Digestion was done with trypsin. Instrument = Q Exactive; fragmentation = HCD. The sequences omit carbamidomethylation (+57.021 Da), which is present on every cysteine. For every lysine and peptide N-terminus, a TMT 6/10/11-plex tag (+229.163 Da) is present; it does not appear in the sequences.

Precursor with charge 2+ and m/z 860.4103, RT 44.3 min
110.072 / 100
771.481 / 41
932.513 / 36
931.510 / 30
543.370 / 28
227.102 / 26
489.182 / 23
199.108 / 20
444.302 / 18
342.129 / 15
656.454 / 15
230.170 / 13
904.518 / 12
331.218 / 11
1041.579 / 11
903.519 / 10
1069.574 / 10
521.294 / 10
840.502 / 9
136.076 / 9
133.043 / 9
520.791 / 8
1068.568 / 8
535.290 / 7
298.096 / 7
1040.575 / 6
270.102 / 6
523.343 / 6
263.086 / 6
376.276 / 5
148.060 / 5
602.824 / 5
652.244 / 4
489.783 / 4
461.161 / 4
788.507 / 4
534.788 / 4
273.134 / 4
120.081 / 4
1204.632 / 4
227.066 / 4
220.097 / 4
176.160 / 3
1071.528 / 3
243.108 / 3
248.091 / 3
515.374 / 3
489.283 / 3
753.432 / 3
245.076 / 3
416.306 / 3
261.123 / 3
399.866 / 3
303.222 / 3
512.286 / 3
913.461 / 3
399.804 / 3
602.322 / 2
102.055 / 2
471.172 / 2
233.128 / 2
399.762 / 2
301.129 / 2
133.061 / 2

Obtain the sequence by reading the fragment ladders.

The precursor m/z of 860.4103 at charge 2+ translates to a neutral mass of 1718.806 Da.

The y ions, taken from the C-terminus, build up from water plus a proton (19.018):
y1 148.060: +129.042 = E
y2 263.086: +115.026 = D
y4 489.182: +226.096 = a gap that may be E + P (this step gives no order)
y5 652.244: +163.062 = Y
The whole peptide (MH+) lies 1067.57 above the last y ion, matching a gap, left open

b ladder (N-terminus first), start = proton (1.007):
b1 331.218: +330.211 = T with the terminal +229.16
b2 444.302: +113.084 = L/I
b3 543.370: +99.068 = V
b4 656.454: +113.084 = L/I
b5 771.481: +115.027 = D
b6 931.510: +160.029 = C(+57.02)
b7 1068.568: +137.058 = H

That gives TLVLDCHY<226.096>DE; these steps do not settle the rest. L = Leu or Ile.

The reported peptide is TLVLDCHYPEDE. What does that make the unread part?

- PE: calculated 226.095, observed 226.096
Whole peptide: calculated 1718.802 Da, measured 1718.806.

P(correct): 0.99
Labelled peaks: 102.055 [imm. E]; 110.072 [imm. H]; 133.043 [imm. C(cam)]; 136.076 [imm. Y]; 148.060 [y1]; 199.108 [int. PE-CO]; 227.102 [int. PE]; 230.170 [intact tag]; 233.128 [int. YP-CO]; 245.076 [y2-H2O]; 261.123 [int. YP]; 263.086 [y2]; 270.102 [int. CH-CO]; 273.134 [int. HY-CO]; 298.096 [int. CH]; 301.129 [int. HY]; 303.222 [a1]; 331.218 [b1]; 342.129 [int. PED]; 416.306 [a2]; 444.302 [b2]; 461.161 [int. CHY]; 471.172 [y4-H2O]; 489.182 [y4]; 515.374 [a3]; 534.788 [b7++]; 543.370 [b3]; 652.244 [y5]; 656.454 [b4]; 771.481 [b5]; 903.519 [a6]; 931.510 [b6]; 1040.575 [a7]; 1068.568 [b7]; 1069.574 [b7 isotope]